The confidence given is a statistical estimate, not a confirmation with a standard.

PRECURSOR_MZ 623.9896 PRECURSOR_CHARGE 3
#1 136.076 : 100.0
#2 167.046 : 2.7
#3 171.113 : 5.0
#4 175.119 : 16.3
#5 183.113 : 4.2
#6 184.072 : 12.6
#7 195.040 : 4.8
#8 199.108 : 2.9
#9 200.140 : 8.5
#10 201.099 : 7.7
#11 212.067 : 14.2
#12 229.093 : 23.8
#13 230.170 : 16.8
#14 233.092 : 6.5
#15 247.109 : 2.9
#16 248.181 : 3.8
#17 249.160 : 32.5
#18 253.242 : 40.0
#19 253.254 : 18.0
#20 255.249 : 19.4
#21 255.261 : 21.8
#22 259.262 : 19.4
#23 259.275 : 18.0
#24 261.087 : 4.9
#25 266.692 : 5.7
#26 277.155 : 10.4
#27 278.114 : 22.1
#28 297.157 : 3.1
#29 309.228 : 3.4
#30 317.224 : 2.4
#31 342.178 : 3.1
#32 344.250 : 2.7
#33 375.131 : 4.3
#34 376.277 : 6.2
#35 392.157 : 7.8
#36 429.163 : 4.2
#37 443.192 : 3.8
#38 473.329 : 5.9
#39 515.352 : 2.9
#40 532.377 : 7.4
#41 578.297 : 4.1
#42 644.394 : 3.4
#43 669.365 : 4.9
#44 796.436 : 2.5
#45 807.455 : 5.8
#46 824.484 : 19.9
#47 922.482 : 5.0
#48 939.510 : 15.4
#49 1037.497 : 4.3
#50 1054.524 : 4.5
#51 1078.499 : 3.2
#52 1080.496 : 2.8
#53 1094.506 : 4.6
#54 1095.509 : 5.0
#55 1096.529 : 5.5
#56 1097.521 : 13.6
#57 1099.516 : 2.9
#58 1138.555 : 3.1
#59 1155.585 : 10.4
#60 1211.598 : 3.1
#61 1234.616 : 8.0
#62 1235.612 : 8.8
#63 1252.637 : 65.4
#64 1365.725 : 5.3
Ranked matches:
1. IYNNLPTDDYEK[TMT6plex]R 0.99
Molecular formula: C80[13C]4H129N20[15N]O27; Calculated mass: 1868.9471 Da; Explained intensity: 59%; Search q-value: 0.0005; Protein match: Uncharacterized protein (MGAL_10B003096, A0A8B6DIB6); Residues: 130-142; Protein's organism: Mytilus galloprovincialis; Measured neutral mass: 1868.947 Da; Order taken from the database: I1-Y2, T7-D8, Y10-E11
Peak labels: imm Y at 136.076; int(PT-CO) at 171.113; y1+ at 175.119; int(PT) at 199.108; int(NN-CO) at 201.099; int(NN) at 229.093; whole tag at 230.170; a2+ at 249.160; y2++ at 266.692; b2+ at 277.155; int(YN) at 278.114; int(NNL) at 342.178; int(YNN) at 392.157; int(PTDD) at 429.163; y2-NH3+ at 515.352; y2+ at 532.377; y7++ at 578.297; y3-NH3+ at 644.394; y4-NH3+ at 807.455; y4+ at 824.484; y5-NH3+ at 922.482; y5+ at 939.510; y7-NH3+ at 1138.555; y7+ at 1155.585; y8-H2O+ at 1234.616; y8-NH3+ at 1235.612; y8+ at 1252.637; y9+ at 1365.725

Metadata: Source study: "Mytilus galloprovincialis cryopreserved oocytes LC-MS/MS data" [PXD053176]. Species sampled: Mytilus galloprovincialis. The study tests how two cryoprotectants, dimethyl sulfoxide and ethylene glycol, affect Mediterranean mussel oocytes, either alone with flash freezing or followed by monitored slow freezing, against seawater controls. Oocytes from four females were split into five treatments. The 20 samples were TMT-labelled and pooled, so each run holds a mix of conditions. Recorded for this sample: material: oocytes; multiplexed conditions: seawater control, DMSO 1.5 M, ethylene glycol 1.5 M, each cryoprotectant with flash freezing or monitored slow freezing; fraction: 2. Digested with trypsin. Mass spectrometer: LTQ Orbitrap Elite.